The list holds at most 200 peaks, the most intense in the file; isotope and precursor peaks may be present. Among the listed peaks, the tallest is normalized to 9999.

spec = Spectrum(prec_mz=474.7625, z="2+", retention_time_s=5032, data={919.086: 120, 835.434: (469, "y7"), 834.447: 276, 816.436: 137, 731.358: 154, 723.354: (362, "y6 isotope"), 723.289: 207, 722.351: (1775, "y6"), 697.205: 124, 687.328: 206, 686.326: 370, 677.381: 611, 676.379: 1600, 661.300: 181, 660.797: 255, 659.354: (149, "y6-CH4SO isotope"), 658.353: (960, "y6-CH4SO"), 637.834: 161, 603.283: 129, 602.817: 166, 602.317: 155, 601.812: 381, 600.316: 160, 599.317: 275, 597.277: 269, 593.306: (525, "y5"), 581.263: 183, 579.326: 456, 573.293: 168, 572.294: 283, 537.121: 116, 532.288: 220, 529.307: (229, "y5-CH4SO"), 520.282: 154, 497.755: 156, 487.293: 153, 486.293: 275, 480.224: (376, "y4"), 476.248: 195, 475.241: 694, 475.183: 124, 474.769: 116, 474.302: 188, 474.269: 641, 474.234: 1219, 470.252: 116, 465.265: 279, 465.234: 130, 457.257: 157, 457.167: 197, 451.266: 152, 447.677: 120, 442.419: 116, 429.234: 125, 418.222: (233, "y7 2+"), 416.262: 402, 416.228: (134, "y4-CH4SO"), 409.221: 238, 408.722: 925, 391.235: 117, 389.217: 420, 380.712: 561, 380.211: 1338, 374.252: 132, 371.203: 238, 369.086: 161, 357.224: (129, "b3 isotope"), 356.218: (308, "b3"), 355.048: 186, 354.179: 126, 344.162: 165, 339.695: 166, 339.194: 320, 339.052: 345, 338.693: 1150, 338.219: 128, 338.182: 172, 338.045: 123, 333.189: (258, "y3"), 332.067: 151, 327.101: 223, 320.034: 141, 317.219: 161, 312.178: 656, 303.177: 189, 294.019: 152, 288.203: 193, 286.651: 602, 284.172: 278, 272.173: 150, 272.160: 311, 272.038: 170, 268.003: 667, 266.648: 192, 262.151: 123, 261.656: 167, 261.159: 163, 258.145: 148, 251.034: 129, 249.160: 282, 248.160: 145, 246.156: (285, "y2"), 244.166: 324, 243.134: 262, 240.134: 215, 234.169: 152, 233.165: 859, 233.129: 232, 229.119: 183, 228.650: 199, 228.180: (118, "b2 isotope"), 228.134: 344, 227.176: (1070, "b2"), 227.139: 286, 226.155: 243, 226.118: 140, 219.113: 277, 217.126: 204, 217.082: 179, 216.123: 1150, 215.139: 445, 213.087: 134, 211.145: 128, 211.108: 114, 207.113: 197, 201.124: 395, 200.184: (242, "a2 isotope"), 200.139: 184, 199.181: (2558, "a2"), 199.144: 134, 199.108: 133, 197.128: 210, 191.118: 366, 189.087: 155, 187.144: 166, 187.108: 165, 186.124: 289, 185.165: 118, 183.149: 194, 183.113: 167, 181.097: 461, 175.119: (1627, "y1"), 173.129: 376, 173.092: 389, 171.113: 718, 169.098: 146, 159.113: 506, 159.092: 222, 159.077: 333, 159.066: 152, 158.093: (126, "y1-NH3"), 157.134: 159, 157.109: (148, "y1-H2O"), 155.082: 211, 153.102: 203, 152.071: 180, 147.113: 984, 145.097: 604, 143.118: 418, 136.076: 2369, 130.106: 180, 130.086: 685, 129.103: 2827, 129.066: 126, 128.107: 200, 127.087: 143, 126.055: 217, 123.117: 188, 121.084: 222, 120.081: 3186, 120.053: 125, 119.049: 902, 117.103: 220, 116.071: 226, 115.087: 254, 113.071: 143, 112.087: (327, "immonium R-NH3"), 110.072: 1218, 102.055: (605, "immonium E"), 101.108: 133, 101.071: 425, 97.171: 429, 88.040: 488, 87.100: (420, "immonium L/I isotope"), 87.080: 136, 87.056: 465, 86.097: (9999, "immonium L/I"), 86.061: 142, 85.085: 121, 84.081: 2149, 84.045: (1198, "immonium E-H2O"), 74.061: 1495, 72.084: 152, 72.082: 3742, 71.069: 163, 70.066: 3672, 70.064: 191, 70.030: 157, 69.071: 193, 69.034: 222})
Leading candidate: LLEIM(+15.99)SAR (99%)
PTMs: oxidation on M5
Chemical formula: C40H73N11O13S
Intensity explained: 26%
Taxon: Drosophila melanogaster
Order not fixed by the main ion series: none
Apparently also in the isolation window: LGTPYLQR/2 at m/z 474.27, with 171.113 (b2), 272.160 (b3), 303.177 (y2), 416.262 (y3), 579.326 (y4), 676.379 (y5), 834.447 (y7)

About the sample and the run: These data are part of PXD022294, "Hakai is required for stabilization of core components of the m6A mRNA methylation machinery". The sample was prepared from Drosophila melanogaster. Experimental condition: strain: S2R+; material: cells; genotype: control knockdown (lacZ dsRNA). Protease used: trypsin. Setup: Q Exactive Plus, HCD.